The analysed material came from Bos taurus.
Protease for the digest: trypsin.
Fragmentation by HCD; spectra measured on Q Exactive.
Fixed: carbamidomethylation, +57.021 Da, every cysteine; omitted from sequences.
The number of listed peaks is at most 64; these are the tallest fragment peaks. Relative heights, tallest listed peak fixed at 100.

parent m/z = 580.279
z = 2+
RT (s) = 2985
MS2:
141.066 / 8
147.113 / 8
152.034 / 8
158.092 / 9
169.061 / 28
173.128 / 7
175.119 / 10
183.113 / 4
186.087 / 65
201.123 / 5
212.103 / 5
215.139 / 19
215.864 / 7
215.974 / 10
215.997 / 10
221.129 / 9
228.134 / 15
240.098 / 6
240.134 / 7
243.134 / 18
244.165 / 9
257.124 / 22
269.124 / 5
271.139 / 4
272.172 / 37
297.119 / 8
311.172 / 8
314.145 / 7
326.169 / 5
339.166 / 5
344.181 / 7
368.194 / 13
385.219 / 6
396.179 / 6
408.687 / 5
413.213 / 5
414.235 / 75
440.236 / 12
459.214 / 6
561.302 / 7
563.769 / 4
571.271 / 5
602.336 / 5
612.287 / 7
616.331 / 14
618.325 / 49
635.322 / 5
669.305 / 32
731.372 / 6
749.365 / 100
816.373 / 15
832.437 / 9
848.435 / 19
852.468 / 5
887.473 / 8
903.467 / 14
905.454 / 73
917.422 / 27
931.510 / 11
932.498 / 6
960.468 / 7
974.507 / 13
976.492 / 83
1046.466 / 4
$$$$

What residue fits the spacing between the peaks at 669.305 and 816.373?
Gap: 147.068 | Match: phenylalanine (F) | Residue mass: 147.068

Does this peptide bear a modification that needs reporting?
No reportable modification.

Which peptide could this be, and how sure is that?
  LETFGGDGHAR, probability 99%

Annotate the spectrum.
{"y7": 669.305, "y9": 917.422, "a2": 215.139, "b2": 243.134, "y8": 816.373, "y4": 440.236, "y1": 175.119, "y1-NH3": 158.092, "b3": 344.181, "y6": 612.287, "y9++": 459.214, "parent-H2O++": 571.271, "y8++": 408.687, "b3-H2O": 326.169, "y10": 1046.466}

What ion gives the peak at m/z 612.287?
m/z 612.287 is y6: the last 6 residues (GDGHAR), charge 1+.

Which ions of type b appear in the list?
b2 and b3.